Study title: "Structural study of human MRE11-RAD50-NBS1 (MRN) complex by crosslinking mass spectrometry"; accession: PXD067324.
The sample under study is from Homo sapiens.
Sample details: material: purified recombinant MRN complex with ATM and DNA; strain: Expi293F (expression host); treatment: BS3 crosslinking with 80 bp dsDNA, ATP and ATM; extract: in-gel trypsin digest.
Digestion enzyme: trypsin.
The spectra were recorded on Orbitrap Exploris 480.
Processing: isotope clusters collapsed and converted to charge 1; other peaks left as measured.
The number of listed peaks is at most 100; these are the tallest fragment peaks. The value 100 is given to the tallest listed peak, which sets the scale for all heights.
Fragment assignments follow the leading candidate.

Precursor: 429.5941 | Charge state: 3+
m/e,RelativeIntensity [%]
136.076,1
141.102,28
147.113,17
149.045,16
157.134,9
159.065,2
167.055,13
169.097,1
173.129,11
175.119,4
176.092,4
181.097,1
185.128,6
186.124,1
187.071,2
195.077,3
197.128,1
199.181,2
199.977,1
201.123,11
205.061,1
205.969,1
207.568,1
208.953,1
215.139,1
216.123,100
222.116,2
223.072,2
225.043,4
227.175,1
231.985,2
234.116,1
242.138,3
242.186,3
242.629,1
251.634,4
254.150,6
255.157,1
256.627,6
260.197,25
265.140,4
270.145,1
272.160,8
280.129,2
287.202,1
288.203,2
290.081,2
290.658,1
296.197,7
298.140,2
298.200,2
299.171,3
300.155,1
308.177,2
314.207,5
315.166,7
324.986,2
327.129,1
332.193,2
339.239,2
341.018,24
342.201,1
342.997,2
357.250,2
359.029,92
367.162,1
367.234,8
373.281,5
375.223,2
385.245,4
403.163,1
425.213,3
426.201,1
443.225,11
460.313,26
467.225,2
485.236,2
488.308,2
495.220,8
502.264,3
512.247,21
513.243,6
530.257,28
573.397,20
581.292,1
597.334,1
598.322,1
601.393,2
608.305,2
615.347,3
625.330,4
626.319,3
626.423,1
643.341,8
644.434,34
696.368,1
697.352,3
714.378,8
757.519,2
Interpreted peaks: y1 +K 147.11, y2 +L 260.20, y3 +I 373.28, y4 +S 460.31, y5 +L 573.40, y5^2 287.20, y6 +A 644.43, y7 +L 757.52, b1 +[Carbamidomethyl]-K 186.12, b2 +E 315.17, b3 +Q 443.23, b3^2 222.12, b4 +S 530.26, b5 +L 643.34, b6 +A 714.38, y2-18 242.19, y6-18 626.42, y6-17^2 314.21, b2-17 298.14, b3-18 425.21, b3-17 426.20, b4-18 512.25, b4-18^2 256.63, b5-18 625.33, b5-17 626.32, b6-18 696.37, b6-17 697.35, a4 502.26, a5 615.35, int(SLA-18) 254.15, int(SLA) 272.16, int(SLAL) 385.25
Suggested sequence: [Carbamidomethyl]-KEQSLALSILK [0.60] / K[Carbamidomethyl]EQSLALSILK [0.30]
The fragments leave the site open.
Taxon: Homo sapiens